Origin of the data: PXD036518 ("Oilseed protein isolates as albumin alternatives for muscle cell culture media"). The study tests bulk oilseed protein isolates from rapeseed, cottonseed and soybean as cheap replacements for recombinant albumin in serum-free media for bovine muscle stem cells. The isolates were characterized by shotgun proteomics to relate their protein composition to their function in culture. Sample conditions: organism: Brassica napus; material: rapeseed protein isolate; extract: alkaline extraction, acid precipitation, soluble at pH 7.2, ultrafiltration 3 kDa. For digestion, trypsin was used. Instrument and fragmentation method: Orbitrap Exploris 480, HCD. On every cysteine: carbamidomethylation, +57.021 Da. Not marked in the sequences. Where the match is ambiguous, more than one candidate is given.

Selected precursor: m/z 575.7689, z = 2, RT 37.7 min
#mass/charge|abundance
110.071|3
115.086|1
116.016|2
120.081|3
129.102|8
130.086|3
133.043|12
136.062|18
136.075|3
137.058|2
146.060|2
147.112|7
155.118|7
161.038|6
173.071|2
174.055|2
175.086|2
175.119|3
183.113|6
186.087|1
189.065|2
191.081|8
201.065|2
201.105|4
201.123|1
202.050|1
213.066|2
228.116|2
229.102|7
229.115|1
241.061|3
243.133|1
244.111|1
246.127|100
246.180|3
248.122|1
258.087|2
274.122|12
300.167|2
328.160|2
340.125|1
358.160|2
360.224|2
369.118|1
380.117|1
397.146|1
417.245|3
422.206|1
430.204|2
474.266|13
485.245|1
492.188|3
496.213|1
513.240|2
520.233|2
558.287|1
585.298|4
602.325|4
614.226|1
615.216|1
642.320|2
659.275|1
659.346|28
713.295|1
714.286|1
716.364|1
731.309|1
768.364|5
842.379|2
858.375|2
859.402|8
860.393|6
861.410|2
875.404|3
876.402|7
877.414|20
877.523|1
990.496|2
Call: CIW[Dioxidation]GQGGNVK
Certainty: 90%
Alternative assignments: n/a
Molecular formula: C48H75N15O16S; Monoisotopic mass: 1149.5237 Da; Precursor error: -0.4 ppm; Matched intensity: 60%; Stretches of unproven order: none
Labelled peaks:
y1-H2O	129.102
y1-NH3	130.086
a1	133.043
y1	147.112
internal GQ	186.087
a2	246.127
y2	246.180
b2	274.122
internal GGNV	328.160
y3	360.224
y4	417.245
y5	474.266
b3	492.188
y6-NH3	585.298
y6	602.325
y7-NH3	642.320
y7	659.346
y8-NH3	860.393
y8	877.414
y9	990.496